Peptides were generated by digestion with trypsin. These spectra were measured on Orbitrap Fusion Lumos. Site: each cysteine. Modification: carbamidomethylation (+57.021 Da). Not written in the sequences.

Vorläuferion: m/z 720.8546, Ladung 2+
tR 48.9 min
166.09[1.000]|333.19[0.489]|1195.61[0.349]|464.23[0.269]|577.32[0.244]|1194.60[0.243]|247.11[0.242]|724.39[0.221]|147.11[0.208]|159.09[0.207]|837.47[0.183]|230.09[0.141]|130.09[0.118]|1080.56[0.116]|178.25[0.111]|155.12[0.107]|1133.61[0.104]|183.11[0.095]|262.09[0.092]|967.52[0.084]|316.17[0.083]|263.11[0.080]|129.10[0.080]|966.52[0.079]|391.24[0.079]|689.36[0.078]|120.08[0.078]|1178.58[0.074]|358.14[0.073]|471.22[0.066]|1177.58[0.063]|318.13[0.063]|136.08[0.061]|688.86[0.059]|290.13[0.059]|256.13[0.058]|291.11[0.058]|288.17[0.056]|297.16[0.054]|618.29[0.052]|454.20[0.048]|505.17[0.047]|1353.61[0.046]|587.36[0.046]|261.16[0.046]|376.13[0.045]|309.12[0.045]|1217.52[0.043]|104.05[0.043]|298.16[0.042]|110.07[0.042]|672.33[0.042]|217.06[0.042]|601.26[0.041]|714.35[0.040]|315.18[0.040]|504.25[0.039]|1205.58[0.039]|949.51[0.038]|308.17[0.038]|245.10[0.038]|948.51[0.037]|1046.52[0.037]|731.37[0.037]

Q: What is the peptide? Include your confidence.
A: VM[Oxidation]NNELFLMWK
ID confidence: high, 99%

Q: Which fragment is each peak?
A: 104.05 -> M immonium, 120.08 -> F immonium, 129.10 -> y1-18, 130.09 -> y1-17, 147.11 -> y1, 159.09 -> W immonium, 183.11 -> b2-64, 247.11 -> b2, 261.16 -> int. LF, 262.09 -> int. M[Oxidation]N, 290.13 -> int. MW-28, 297.16 -> b3-64, 315.18 -> y2-18, 316.17 -> y2-17, 318.13 -> int. MW, 333.19 -> y2, 358.14 -> int. NNE, 376.13 -> int. M[Oxidation]NN, 464.23 -> y3, 471.22 -> int. NNEL, 504.25 -> int. NELF, 505.17 -> int. M[Oxidation]NNE, 577.32 -> y4, 688.86 -> p-64^2, 689.36 -> p-64^2 iso1, 724.39 -> y5, 837.47 -> y6, 948.51 -> y7-18, 949.51 -> y7-18 iso1, 966.52 -> y7, 967.52 -> y7 iso1, 1080.56 -> y8, 1177.58 -> y9-17, 1178.58 -> y9-17 iso1, 1194.60 -> y9, 1195.61 -> y9 iso1

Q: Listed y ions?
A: y1, y2, y3, y4, y5, y6, y7, y8 and y9.

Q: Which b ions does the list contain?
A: b2.

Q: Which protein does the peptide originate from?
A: Por secretion system protein (CLI71_05985, A0A2A6EFE2), residues 676 to 686 (shared; other genes: 13).

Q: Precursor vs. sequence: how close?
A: A theoretical m/z of 720.8543 puts the error at +0.4 ppm.